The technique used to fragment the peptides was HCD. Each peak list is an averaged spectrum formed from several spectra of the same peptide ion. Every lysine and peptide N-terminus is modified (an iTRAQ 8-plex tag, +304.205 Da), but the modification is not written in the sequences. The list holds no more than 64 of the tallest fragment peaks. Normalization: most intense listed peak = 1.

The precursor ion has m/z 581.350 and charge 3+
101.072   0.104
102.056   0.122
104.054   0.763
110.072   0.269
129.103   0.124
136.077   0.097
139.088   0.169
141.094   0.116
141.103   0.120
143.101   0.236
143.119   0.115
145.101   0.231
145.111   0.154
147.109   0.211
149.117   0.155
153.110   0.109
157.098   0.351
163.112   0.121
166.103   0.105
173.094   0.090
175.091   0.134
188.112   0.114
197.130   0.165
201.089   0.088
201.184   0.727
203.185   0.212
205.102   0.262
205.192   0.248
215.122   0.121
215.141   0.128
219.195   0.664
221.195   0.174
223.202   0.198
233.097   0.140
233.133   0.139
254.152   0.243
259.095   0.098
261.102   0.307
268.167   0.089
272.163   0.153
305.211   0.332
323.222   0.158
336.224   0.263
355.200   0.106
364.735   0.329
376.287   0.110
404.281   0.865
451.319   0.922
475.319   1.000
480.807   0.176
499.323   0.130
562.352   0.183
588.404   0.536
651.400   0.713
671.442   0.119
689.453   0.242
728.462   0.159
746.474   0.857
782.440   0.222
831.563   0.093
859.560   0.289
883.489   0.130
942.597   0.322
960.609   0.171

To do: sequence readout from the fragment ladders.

From precursor m/z 581.350 and charge 3+, the neutral mass comes to 1741.028 Da.

y fragments, read from the C-terminus, starting with one water and one proton (19.018):
y1 451.319: +432.301 = K(+304.21)
y3 651.400: +200.081 = a gap that could be A + E, or C + P
y4 782.440: +131.040 = M
y5 883.489: +101.049 = T
Taking the last y ion from MH+ leaves 858.55 = a gap that this step does not resolve

Series: b; read from: N-terminus; start: a proton (1.007):
b1 404.281: +403.274 = V with the terminal +304.21
b2 475.319: +71.038 = A
b3 588.404: +113.085 = L/I
b4 689.453: +101.049 = T
b5 746.474: +57.021 = G
b6 859.560: +113.086 = L/I
b7 960.609: +101.049 = T

Together the steps give VALTGLTM<200.081>K, with each open stretch written as its mass. L = Leu or Ile.

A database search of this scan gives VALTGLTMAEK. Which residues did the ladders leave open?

AE weighs 200.080, for the gap of 200.081.
Whole peptide: calculated 1741.027 Da, measured 1741.028.

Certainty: very high, 99%
Matched peaks: 102.056 = Imm-E, 104.054 = Imm-M, 173.094 = int(AE-28), 197.130 = int(LT-18), 201.089 = int(AE), 205.102 = int(TM-28), 215.141 = int(LT), 233.097 = int(TM), 254.152 = int(LTG-18), 272.163 = int(LTG), 305.211 = whole tag, 376.287 = a1, 404.281 = b1, 451.319 = y1, 475.319 = b2, 562.352 = y2-18, 588.404 = b3, 651.400 = y3, 671.442 = b4-18, 689.453 = b4, 728.462 = b5-18, 746.474 = b5, 782.440 = y4, 831.563 = a6, 859.560 = b6, 883.489 = y5, 942.597 = b7-18, 960.609 = b7